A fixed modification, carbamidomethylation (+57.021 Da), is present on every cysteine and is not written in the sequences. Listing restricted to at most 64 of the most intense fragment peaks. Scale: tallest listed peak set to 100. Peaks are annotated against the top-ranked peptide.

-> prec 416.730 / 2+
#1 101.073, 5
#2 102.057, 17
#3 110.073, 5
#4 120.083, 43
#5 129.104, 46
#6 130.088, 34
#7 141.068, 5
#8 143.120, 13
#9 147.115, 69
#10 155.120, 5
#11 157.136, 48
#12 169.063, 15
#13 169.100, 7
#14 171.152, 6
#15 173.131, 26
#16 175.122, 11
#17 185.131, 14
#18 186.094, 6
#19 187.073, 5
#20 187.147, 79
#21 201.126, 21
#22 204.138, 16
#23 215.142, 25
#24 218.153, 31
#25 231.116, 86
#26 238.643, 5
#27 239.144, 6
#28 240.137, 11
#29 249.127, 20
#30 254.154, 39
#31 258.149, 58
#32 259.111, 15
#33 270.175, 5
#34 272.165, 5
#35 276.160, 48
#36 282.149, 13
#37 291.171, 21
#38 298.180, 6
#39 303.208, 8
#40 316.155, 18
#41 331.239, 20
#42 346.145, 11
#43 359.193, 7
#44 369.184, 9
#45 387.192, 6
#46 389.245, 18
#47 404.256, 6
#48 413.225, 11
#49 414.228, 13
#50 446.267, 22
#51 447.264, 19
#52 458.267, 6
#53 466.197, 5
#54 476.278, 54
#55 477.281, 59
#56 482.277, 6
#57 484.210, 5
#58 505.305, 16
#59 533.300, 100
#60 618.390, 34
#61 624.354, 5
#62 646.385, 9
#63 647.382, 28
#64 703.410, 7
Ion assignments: 147.115 -> y1 +K | 218.153 -> y2 +A | 331.239 -> y3 +L | 446.267 -> y4 +D | 533.300 -> y5 +S | 646.385 -> y6 +I | 703.410 -> y7 +G | 187.073 -> b2 +EG | 387.192 -> b4 +IS | 129.104 -> y1-H2O | 130.088 -> y1-NH3 | 201.126 -> y2-NH3 | 258.149 -> y5-H2O^2 | 169.063 -> b2-H2O | 282.149 -> b3-H2O | 369.184 -> b4-H2O | 484.210 -> b5-H2O | 102.057 -> a1 | 272.165 -> a3 | 316.155 -> internal-ISD
Candidate: EGISDLAK
Assignment confidence: 99%
Not ruled out: none
Mods: none
Formula: C35H61N9O14
Calculated monoisotopic mass: 831.4338 Da
Explained intensity: 37%
Backbone bonds with an ion: 7 of 7
Further peaks fit a co-eluting peptide: TLITTVGK, 2+, precursor 416.77. Ions: 204.138 -> y2 | 215.142 -> b2 | 303.208 -> y3 | 404.256 -> y4 | 505.305 -> y5 | 618.390 -> y6

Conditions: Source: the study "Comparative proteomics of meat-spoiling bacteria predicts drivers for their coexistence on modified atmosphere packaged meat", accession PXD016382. Conditions of this sample: material: bacterial cells; medium: meat simulation medium; time: exponential growth phase. Protease: trypsin. Instrument: Q Exactive HF-X (fragmentation by HCD).